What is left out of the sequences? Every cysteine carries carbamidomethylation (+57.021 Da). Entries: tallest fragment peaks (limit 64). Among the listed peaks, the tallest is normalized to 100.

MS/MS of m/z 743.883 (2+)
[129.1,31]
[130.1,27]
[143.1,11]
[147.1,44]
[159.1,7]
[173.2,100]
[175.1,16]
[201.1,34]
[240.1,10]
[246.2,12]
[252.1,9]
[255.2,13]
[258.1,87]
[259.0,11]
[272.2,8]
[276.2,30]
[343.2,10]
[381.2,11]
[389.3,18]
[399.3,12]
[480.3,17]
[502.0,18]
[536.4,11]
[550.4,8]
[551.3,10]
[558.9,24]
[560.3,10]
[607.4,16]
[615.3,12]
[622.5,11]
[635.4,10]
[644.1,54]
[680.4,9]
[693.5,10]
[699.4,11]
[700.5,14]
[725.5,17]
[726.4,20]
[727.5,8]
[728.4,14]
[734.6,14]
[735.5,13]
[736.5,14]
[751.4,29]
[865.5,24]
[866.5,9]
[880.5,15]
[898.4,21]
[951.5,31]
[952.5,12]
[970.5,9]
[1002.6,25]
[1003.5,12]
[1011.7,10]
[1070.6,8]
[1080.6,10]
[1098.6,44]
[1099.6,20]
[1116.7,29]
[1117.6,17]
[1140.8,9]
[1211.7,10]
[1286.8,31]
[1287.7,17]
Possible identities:
1. TVGINHEEAFLEK - 99%
Cleavages seen: 12 of 12; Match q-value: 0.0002; Protein match: Paraflagellar rod component (Tb08.29O9.260, Q580G8); Species: Trypanosoma brucei; Precursor neutral mass: 1485.751 Da; Residues whose order the peaks leave open: none
Fragment ions:
mz,ion
173.2,a2
258.1,b3
644.1,y11^2
147.1,y1
1098.6,b10
201.1,b2
1286.8,y11
951.5,b9
129.1,y1-18
276.2,y2
1116.7,y9
751.4,b7
1002.6,y8
558.9,y9^2
865.5,y7
1099.6,b10+i
389.3,y3
502.0,y8^2
1117.6,y9+i
1287.7,y11+i
607.4,y5
880.5,b8
736.5,y6
615.3,y10^2
1003.5,y8+i
952.5,b9+i
536.4,y4
622.5,b6
1080.6,b10-18
343.2,a4
693.5,y12^2
240.1,b3-18
1211.7,b11
866.5,y7+i
1070.6,a10

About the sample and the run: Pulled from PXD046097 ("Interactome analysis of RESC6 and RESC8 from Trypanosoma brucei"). The sample material stems from Trypanosoma brucei. Conditions of this sample: strain: procyclic form 29-13; material: mitochondrial extract; extract: streptavidin pulldown of biotinylated proteins; genotype: RESC8-TurboID, RESC14 RNAi. Digest: trypsin. The instrument was Orbitrap Fusion Lumos, and the fragmentation method was HCD. Fragments were measured at unit resolution, so match them within 0.5 m/z.